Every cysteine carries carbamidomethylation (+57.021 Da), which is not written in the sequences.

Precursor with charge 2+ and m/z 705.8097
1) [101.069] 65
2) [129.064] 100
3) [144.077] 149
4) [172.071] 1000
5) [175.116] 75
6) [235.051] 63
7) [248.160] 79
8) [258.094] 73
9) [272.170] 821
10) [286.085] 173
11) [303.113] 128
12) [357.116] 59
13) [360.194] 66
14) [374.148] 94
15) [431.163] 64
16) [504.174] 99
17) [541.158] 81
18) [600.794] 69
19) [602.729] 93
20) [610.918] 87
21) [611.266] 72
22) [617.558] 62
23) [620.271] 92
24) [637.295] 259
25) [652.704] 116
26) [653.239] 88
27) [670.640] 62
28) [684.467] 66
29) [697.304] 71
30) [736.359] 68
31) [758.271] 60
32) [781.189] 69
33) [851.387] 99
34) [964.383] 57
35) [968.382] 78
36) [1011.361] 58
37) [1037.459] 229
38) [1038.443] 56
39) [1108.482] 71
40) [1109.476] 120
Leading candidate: [Carbamyl]-QMAGEDVSYDPR [90%]
Molecular formula: C57H87N17O23S
Calculated mass: 1409.5881 Da
Precursor mass error: +11.8 ppm
Explained intensity: 68%
Source protein: Membrane protein (aniA, I3R6M2)
Protein positions: 231-242
Protein's organism: Haloferax mediterranei
Stretches of unproven order: S8-D10
Interpreted peaks: imm. Q 101.069, internal AG 129.064, a1 144.077, b1 172.071, y1 175.116, y2 272.170, b2-NH3 286.085, b2 303.113, b3-NH3 357.116, b3 374.148, b4 431.163, y11-H2O 2+ 611.266, y11 2+ 620.271, y5 637.295, y6 736.359, y7 851.387, y9 1037.459, y10 1108.482

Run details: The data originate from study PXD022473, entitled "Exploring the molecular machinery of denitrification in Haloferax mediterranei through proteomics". In terms of species, the sample is from Haloferax mediterranei ATCC 33500. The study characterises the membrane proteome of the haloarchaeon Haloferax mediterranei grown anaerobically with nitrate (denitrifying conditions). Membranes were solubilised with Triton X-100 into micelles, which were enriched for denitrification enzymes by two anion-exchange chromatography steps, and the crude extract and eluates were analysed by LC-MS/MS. Conditions of this sample: strain: R-4 (ATCC 33500); material: membrane fraction (detergent micelles); genotype: wild type; treatment: anaerobic with 50 mM nitrate (denitrifying); time: 6 days anaerobic incubation; medium: 20% salt water with 0.5% yeast extract; extract: Triton X-100 solubilised membrane proteins; method: reversed-phase peptide LC, positive ESI QTOF, Auto MS/MS. The digest was prepared with trypsin. Fragmentation by CID.